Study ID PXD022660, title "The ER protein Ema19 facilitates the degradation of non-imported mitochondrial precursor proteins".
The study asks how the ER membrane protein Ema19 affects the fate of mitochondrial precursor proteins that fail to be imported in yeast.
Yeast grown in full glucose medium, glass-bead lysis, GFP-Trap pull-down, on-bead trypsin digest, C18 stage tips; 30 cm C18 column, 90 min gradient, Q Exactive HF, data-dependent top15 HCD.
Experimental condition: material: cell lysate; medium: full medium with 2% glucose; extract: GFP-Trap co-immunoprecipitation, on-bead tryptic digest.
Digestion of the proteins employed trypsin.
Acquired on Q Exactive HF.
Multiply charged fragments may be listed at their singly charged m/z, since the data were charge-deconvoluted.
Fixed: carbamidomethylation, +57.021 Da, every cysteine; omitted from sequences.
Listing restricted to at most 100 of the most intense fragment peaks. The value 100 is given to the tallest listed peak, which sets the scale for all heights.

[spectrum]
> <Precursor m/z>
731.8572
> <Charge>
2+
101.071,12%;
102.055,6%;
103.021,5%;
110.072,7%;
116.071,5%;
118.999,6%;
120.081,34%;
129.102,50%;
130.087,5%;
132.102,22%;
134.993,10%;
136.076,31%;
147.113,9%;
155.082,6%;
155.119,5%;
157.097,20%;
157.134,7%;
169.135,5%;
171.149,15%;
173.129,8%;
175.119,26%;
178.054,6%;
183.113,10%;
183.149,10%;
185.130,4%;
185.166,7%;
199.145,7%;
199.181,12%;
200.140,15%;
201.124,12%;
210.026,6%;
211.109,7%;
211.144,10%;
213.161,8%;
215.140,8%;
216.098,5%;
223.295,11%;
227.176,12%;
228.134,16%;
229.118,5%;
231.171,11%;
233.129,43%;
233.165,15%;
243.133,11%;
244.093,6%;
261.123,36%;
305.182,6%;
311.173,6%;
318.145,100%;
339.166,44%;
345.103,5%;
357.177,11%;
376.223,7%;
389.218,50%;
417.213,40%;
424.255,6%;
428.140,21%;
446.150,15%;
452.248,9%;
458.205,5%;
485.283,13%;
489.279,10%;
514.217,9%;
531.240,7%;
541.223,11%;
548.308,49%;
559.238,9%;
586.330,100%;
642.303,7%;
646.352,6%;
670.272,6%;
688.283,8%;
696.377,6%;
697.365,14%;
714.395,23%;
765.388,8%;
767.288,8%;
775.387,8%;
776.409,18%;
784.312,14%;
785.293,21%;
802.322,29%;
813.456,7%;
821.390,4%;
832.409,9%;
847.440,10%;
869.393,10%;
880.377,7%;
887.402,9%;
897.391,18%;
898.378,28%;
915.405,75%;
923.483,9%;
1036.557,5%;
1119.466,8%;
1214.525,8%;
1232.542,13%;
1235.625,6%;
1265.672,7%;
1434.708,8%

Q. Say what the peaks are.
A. {"132.102": "y1", "231.171": "y2", "548.308": "y5", "446.150": "b5", "559.238": "b6", "688.283": "b7", "802.322": "b8", "915.405": "b9", "1232.542": "b12", "213.161": "y2-H2O", "428.140": "b5-H2O", "541.223": "b6-H2O", "670.272": "b7-H2O", "784.312": "b8-H2O", "785.293": "b8-NH3", "897.391": "b9-H2O", "898.378": "b9-NH3", "1214.525": "b12-H2O", "531.240": "a6", "318.145": "int. PYG", "339.166": "int. IEN-H2O", "345.103": "int. GDGD", "357.177": "int. IEN", "417.213": "int. PYGV", "102.055": "immonium E", "136.076": "immonium Y"}

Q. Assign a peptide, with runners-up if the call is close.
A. TGDGDIENIPYGVL
ID confidence: very strong, 99%

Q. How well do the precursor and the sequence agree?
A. We calculate m/z 731.8566, so the error is +0.8 ppm.

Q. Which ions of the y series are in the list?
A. y1, y2 and y5.

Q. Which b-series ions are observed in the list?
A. b5, b6, b7, b8, b9 and b12.

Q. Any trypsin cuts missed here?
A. The peptide contains none.